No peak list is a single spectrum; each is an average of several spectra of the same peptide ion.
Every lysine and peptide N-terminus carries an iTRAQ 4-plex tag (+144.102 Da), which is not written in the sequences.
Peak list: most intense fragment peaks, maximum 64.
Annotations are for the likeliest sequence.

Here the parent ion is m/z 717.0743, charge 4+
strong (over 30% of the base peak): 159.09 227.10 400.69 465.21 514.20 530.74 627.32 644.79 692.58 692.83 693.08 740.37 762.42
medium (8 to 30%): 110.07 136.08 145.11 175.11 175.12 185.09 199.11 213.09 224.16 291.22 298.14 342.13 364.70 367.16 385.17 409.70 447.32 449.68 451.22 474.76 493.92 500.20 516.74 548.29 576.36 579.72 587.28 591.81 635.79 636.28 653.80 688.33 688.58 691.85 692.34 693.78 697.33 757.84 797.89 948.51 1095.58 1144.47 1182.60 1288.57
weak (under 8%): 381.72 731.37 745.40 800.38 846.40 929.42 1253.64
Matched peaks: 175.12 = y1, 447.32 = y2, 224.16 = y2++, 576.36 = y3, 762.42 = y5, 381.72 = y5++, 948.51 = y6, 474.76 = y6++, 1095.58 = y7, 548.29 = y7++, 1182.60 = y8, 591.81 = y8++, 1253.64 = y9, 627.32 = y9++, 691.85 = y10++, 740.37 = y11++, 493.92 = y11+++, 797.89 = y12++, 449.68 = b6++, 514.20 = b7++, 579.72 = b8++, 693.78 = b10++, 745.40 = y5-NH3, 731.37 = y11-H2O++, 800.38 = b6-H3PO4, 400.69 = b6-H3PO4++, 929.42 = b7-H3PO4, 465.21 = b7-H3PO4++, 530.74 = b8-H3PO4++, 587.28 = b9-H3PO4++, 1288.57 = b10-H3PO4, 644.79 = b10-H3PO4++, 757.84 = b12-H3PO4++, 692.58 = precursor-H3PO4++++, 185.09 = int. DP-CO, 199.11 = int. PE-CO, 213.09 = int. DP, 227.10 = int. PE, 298.14 = int. PEA, 342.13 = int. DPE, 385.17 = int. PEAS, 159.09 = Imm-W, 145.11 = cleaved tag, 692.34 = y10++ 13C, 692.83 = precursor-H3PO4++++ 13C, 693.08 = precursor-H3PO4++++ 13C2
Rank 1: S(ph)NSRNDEMLDPEASFWGEEKR (moderate, 80%); or SNS(ph)RNDEMLDPEASFWGEEKR (very low, 20%)

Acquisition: In terms of species, the sample is from Plasmodium falciparum. For these spectra the fragmentation method was HCD.